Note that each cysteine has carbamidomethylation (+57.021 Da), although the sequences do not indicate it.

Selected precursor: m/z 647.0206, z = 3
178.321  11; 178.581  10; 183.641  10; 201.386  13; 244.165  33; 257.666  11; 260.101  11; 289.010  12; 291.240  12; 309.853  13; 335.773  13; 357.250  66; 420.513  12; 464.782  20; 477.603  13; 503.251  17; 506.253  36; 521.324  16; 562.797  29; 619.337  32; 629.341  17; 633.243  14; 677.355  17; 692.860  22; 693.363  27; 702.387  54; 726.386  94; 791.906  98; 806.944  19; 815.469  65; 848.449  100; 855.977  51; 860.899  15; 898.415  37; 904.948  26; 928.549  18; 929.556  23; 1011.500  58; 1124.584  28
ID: VESEQPDLIILDVMLPK (prob. 0.90)
Chemical formula: C87H147N19O28S | Precursor mass error: +0.8 ppm | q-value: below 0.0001
Fragment annotation:
y2	244.17
y3	357.25
y6	702.39
y7	815.47
y8	928.55
y8++	464.78
y9++	521.32
y15++	855.98
b8	898.42
b9	1011.50
b10	1124.58

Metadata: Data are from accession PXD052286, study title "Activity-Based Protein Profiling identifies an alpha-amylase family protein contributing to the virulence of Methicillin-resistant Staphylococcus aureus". Organism of origin: Staphylococcus aureus. The sample: strain: USA300 JE2; material: cells; medium: tryptic soy agar with 100 mM MgCl2; time: 24 h growth; extract: streptavidin enrichment of probe-labelled proteins. The proteins were cleaved with trypsin. The mass spectrometer used was LTQ Orbitrap, with CID as the fragmentation method.